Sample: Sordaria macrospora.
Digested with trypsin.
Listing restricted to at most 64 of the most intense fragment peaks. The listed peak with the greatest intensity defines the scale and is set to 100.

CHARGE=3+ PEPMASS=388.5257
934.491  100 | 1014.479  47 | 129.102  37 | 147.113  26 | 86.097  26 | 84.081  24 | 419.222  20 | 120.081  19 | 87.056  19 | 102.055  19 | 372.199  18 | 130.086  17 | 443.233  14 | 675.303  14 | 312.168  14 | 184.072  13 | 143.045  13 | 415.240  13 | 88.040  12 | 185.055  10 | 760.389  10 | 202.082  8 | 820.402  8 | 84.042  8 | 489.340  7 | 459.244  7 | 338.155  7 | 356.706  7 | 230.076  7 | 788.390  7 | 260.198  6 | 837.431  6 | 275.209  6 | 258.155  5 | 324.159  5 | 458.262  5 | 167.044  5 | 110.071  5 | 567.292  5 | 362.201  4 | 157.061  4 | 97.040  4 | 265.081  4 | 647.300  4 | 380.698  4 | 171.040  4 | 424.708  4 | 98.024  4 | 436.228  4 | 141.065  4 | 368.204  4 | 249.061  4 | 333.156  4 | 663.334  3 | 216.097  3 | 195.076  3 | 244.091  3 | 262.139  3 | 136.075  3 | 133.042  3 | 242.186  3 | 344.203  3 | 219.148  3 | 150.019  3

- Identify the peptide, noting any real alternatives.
  NDPNRFC[Carbamidomethyl]IK
How sure: secure

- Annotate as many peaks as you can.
  147.113 (y1+ +K) | 260.198 (y2+ +I) | 567.292 (y4+ +FC[Carbamidomethyl]) | 362.201 (y5++ +R) | 837.431 (y6+ +N) | 419.222 (y6++) | 934.491 (y7+ +P) | 312.168 (y7+++) | 230.076 (b2+ +ND) | 129.102 (y1-H2O+) | 130.086 (y1-NH3+) | 242.186 (y2-H2O+) | 87.056 (a1+) | 202.082 (a2+) | 368.204 (int. PNR) | 675.303 (int. PNRFC[Carbamidomethyl]) | 788.390 (int. PNRFC[Carbamidomethyl]I) | 84.081 (immonium K-NH3) | 86.097 (immonium L/I) | 88.040 (immonium D) | 120.081 (immonium F) | 133.042 (immonium C(cam))